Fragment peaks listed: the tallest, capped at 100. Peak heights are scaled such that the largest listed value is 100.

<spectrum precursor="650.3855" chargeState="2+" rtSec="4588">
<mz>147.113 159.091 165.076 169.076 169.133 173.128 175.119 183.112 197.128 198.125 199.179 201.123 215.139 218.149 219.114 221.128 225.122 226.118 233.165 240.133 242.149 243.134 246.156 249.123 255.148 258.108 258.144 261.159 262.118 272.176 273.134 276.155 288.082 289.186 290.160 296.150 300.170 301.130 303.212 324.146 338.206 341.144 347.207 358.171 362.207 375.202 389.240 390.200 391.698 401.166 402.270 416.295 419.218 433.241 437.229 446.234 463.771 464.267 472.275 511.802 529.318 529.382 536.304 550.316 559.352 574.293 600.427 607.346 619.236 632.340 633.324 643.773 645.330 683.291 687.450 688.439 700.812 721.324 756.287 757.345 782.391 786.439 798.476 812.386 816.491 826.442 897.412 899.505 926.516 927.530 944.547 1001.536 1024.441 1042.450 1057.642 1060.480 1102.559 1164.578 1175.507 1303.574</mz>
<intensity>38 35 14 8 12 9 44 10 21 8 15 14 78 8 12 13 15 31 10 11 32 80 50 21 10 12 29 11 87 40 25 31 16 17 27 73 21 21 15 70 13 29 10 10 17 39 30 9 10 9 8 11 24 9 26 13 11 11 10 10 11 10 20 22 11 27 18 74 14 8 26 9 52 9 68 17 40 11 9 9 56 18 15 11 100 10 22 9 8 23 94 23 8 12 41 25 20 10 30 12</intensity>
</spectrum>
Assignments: 147.113 y_1, 303.212 y_2, 416.295 y_3, 529.382 y_4, 600.427 y_5, 687.450 y_6, 816.491 y_7, 944.547 y_8, 1057.642 y_9, 529.318 y_9 2+, 243.134 b_2, 798.476 y_7-H2O, 927.530 y_8-NH3, 463.771 y_8-H2O 2+, 464.267 y_8-NH3 2+, 225.122 b_2-H2O, 338.206 b_3-H2O, 215.139 a_2
Possible sequences: {"ELLQESALIRK": "99%"}
Modifications: none; Elemental formula: C57H102N16O18; Monoisotopic mass: 1298.7558 Da; Precursor error: +0.5 ppm; Species: Homo sapiens; Residues whose order the peaks leave open: E1-L2

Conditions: The sample under study is from Homo sapiens. The study asks how loss of the E3 ubiquitin ligase TRAF7, mutated in meningioma, rewires the proteome of primary meningeal cells. These shotgun proteome runs likely compare TRAF7 knockdown (shTRAF7) with GFP control knockdown (shGFP), in triplicate. Proteins were cut into peptides with trypsin. Measurements were performed with Q Exactive HF as the instrument.